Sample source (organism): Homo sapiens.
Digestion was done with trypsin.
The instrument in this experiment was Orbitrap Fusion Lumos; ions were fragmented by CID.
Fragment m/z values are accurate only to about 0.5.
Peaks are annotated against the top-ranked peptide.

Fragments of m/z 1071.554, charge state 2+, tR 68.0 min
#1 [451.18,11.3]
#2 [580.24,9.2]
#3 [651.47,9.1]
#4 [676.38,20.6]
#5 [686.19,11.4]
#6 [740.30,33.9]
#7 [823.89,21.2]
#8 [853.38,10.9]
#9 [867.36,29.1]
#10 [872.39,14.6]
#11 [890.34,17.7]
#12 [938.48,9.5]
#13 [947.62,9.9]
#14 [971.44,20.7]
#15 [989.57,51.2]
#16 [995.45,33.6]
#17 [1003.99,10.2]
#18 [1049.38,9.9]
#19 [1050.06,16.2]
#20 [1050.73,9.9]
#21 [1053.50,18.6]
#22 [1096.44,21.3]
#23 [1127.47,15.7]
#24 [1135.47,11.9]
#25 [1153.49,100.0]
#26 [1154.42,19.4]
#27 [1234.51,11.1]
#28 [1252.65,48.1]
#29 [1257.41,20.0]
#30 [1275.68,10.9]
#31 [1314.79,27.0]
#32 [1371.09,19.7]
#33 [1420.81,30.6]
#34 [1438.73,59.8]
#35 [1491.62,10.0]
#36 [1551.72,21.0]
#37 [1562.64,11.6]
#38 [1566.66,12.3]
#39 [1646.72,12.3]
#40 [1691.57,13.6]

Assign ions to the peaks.
451.18 y1 +K[TMTpro], 580.24 y2 +E, 651.47 y3 +A, 867.36 y5 +SE, 938.48 y6 +A, 995.45 y7 +G, 1096.44 y8 +T, 1153.49 y9 +G, 1252.65 y10 +V, 1438.73 y11 +W, 1551.72 y12 +L, 890.34 b8, 989.57 b9 +V, 1275.68 b13, 1491.62 b15 +SE, 1562.64 b16 +A, 1691.57 b17 +E, 1135.47 y9-H2O, 1234.51 y10-H2O, 686.19 b7-H2O, 872.39 b8-H2O, 971.44 b9-H2O, 1154.42 y9 M+1

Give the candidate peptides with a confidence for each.
TPSAAYLWVGTGASEAEK[TMTpro] (very strong, 99%)

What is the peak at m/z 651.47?
The signal at m/z 651.47 corresponds to y3, namely the last 3 residues (AEK), charge 1+.

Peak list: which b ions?
b8, b9, b13, b15, b16 and b17.

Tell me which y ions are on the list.
y1, y2, y3, y5, y6, y7, y8, y9, y10, y11 and y12.